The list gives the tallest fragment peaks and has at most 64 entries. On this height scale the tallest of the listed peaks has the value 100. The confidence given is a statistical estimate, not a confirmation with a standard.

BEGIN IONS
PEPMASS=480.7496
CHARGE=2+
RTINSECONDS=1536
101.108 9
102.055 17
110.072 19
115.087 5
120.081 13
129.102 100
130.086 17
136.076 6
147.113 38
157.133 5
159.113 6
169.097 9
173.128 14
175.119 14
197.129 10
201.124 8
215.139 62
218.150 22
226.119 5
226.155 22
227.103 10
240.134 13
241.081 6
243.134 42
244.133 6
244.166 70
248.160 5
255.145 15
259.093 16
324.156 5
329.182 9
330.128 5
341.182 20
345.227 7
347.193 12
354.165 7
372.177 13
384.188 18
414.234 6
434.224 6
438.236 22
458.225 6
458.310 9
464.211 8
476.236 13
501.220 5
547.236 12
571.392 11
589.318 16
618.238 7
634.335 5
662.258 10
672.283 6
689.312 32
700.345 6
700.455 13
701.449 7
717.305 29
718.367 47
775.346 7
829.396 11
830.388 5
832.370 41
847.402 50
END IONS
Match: IEELEEAK (very strong)
Mods: none; Matched intensity: 48%; Residues the ladder does not order: none
Fragment matches: y1 = 147.113, y2 = 218.150, y3 = 347.193, y4 = 476.236, y5 = 589.318, y6 = 718.367, y7 = 847.402, b2 = 243.134, b3 = 372.177, y1-H2O = 129.102, y1-NH3 = 130.086, y2-NH3 = 201.124, y3-H2O = 329.182, y4-H2O = 458.225, y6-H2O = 700.345, y7-H2O = 829.396, b3-H2O = 354.165, a2 = 215.139, int(EEA) = 330.128, int(EELE) = 501.220, imm K = 101.108, imm E = 102.055

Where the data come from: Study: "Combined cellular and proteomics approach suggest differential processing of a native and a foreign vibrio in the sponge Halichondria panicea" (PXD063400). Recorded for this sample: organism: Halichondria panicea; material: dissociated sponge cells. The protein sample was treated with trypsin for digestion. Instrument: Q Exactive Plus, HCD.